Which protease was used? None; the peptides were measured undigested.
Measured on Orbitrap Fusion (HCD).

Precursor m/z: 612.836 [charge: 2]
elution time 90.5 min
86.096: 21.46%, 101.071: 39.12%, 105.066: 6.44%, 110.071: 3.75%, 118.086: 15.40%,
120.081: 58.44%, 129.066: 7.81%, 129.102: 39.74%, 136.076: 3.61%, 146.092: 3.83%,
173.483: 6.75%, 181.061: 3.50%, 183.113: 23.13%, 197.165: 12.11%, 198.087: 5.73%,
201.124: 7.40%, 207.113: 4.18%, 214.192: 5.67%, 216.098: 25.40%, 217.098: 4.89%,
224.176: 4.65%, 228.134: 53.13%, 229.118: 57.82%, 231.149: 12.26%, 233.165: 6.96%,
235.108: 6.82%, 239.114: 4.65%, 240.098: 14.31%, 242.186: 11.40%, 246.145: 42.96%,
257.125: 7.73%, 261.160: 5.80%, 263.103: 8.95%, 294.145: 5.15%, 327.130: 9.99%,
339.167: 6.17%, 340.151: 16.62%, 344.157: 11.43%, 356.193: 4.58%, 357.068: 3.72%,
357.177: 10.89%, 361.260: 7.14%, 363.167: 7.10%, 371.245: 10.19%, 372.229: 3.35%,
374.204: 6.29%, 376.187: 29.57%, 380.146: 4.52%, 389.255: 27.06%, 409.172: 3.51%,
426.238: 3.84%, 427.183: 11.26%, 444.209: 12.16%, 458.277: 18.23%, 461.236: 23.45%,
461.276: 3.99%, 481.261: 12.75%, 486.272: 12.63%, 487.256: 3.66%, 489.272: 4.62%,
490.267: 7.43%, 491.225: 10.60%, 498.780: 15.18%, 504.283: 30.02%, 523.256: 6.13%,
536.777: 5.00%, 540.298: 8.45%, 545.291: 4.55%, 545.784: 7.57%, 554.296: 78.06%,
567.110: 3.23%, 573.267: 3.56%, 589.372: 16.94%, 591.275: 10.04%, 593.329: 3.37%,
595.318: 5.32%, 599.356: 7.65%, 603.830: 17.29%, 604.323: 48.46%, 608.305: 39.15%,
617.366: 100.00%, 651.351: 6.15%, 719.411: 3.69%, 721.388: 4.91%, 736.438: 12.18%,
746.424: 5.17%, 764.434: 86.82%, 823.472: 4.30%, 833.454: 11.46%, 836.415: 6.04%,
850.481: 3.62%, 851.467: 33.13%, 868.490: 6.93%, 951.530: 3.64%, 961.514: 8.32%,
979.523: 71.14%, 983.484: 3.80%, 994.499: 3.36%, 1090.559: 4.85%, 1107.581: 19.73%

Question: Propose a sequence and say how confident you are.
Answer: KLFDIFSQQV (confidence 99%)

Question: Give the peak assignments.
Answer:
| m/z | ion |
|---|---|
| 617.37 | b5 |
| 764.43 | b6 |
| 554.30 | b9^2 |
| 979.52 | b8 |
| 120.08 | immonium F |
| 229.12 | y2-17 |
| 228.13 | y2-18 |
| 604.32 | prec-17^2 |
| 246.15 | y2 |
| 608.31 | y5 |
| 101.07 | immonium Q |
| 851.47 | b7 |
| 504.28 | b4 |
| 376.19 | int. LFD |
| 389.26 | b3 |
| 216.10 | int. SQ |
| 461.24 | y4 |
| 86.10 | immonium L/I |
| 1107.58 | b9 |
| 603.83 | prec-18^2 |
| 589.37 | a5 |
| 118.09 | y1 |
| 481.26 | b8-18^2 |
| 486.27 | b4-18 |
| 736.44 | a6 |
| 444.21 | y4-17 |
| 833.45 | b7-18 |
| 344.16 | int. SQQ |
| 242.19 | b2 |
| 357.18 | y3-17 |
| 491.23 | int. FSQQ |
| 371.25 | b3-18 |
| 591.28 | y5-17 |
| 263.10 | int. FD |
| 961.51 | b8-18 |
| 257.13 | int. QQ |
| 599.36 | b5-18 |
| 545.78 | b9-17^2 |
| 490.27 | b8^2 |
| 361.26 | a3 |
| 363.17 | int. FSQ |
| 233.17 | int. LF-28 |
| 235.11 | int. FS |
| 374.20 | y3 |
| 523.26 | int. FDIF |
| 836.42 | y7 |
| 261.16 | int. LF |
| 198.09 | int. SQ-18 |
| 214.19 | a2 |
| 746.42 | b6-18 |
| 721.39 | y6 |
| 217.10 | int. FS-18 |
| 1090.56 | b9-17 |
| 224.18 | b2-18 |
| 489.27 | int. LFDI |
| 356.19 | y3-18 |
| 545.29 | b9-18^2 |
| 823.47 | a7 |
| 207.11 | int. FS-28 |
| 426.24 | b7^2 |
| 983.48 | y8 |
| 487.26 | b4-17 |
| 951.53 | a8 |
| 372.23 | b3-17 |

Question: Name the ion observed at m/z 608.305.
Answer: The ion observed at m/z 608.305 is y5. It represents the last 5 residues (FSQQV), charge 1+.

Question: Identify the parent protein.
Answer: Vacuolar protein sorting-associated protein 35 (VPS35, Q96QK1), residues 323 to 332.

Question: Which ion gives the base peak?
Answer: The peak at m/z 617.366 comes from b5, that is, the first 5 residues (KLFDI), charge 1+.

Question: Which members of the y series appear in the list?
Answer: y1, y2, y3, y4, y5, y6, y7 and y8.